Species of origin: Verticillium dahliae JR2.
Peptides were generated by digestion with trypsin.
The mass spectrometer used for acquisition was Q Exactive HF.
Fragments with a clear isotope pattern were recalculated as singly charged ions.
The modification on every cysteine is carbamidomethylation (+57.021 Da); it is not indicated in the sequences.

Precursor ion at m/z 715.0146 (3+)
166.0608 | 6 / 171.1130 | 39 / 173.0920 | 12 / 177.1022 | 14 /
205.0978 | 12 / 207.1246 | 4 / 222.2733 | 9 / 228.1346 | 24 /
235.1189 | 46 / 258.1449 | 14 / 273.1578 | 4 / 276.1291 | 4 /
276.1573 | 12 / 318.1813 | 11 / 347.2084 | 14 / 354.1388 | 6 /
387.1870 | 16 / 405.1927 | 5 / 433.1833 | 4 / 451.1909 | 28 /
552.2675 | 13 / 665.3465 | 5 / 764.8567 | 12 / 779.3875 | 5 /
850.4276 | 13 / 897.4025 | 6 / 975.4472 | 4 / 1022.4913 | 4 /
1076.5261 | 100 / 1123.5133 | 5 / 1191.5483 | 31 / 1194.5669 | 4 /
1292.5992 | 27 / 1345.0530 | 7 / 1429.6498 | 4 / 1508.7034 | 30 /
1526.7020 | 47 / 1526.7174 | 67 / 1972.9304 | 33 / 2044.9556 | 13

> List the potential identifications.
VAGFLEPHTDPEANLFEEK 0.99

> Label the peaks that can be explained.
276.1573 is y(2) | 405.1927 is y(3) | 552.2675 is y(4) | 665.3465 is y(5) | 779.3875 is y(6) | 850.4276 is y(7) | 1076.5261 is y(9) | 1191.5483 is y(10) | 1292.5992 is y(11) | 1429.6498 is y(12) | 1526.7174 is y(13) | 1972.9304 is y(17) | 1022.4913 is y(18)²⁺ | 171.1130 is b(2) | 228.1346 is b(3) | 258.1449 is y(2)-H2O | 387.1870 is y(3)-H2O | 1508.7034 is y(13)-H2O | 177.1022 is int. GF-CO | 205.0978 is int. GF | 207.1246 is int. PH-CO | 235.1189 is int. PH | 318.1813 is int. GFL | 354.1388 is int. HTD | 451.1909 is int. PHTD

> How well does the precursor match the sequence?
m/z calculated: 715.0163. Resulting error: -2.3 ppm.

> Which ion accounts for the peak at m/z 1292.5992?
At m/z 1292.5992 the ion is y(11), which denotes the last 11 residues (TDPEANLFEEK), charge 1+.